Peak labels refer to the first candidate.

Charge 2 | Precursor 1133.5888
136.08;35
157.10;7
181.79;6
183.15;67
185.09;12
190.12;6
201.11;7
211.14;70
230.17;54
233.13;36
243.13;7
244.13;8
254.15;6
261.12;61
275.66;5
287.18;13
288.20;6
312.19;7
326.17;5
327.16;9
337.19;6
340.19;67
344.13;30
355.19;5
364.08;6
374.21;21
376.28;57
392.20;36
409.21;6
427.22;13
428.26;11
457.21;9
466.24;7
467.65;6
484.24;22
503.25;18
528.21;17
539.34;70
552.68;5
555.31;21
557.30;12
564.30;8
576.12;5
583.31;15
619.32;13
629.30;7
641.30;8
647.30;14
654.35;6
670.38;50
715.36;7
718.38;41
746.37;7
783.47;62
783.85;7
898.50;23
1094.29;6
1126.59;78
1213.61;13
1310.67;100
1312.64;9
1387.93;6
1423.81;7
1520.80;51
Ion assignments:
y1: 376.28
y2: 539.34
y3: 670.38
y4: 783.47
y5: 898.50
y7: 1126.59
y8: 1213.61
y9: 1310.67
y11: 1520.80
b2: 261.12
b3: 374.21
b4: 503.25
b6: 647.30
b7: 746.37
b6-H2O: 629.30
a2: 233.13
a7: 718.38
internal GV: 157.10
internal PL-CO: 183.15
internal PS: 185.09
internal PL: 211.14
internal LE: 243.13
internal SGV: 244.13
internal GVP: 254.15
internal PLE: 340.19
internal PMD: 344.13
internal PLES: 427.22
internal PMDL: 457.21
internal PLESG: 484.24
internal PSPMD: 528.21
internal PLESGV: 583.31
internal PSPMDL: 641.30
immonium Y: 136.08
intact tag: 230.17
Sequences that fit: {"YPLESGVPLPSPMDLMYK[+229.1629]": 0.99}
Calculated mass: 2265.1628 Da; Mass error: +0.1 ppm; Matched intensity: 82%; Measured neutral mass: 2265.163 Da

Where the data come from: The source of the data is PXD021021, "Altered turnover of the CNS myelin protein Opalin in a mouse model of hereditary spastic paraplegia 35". This sample is of Mus musculus origin. The sample: material: brain myelin; mixed conditions: wild type and FA2H knockout at 6, 13 and 17 months. The enzyme used for digestion was trypsin. MS instrument: LTQ Orbitrap Velos. These are deconvoluted peaks, so an ion of higher charge, the precursor included, can appear at its 1+ m/z.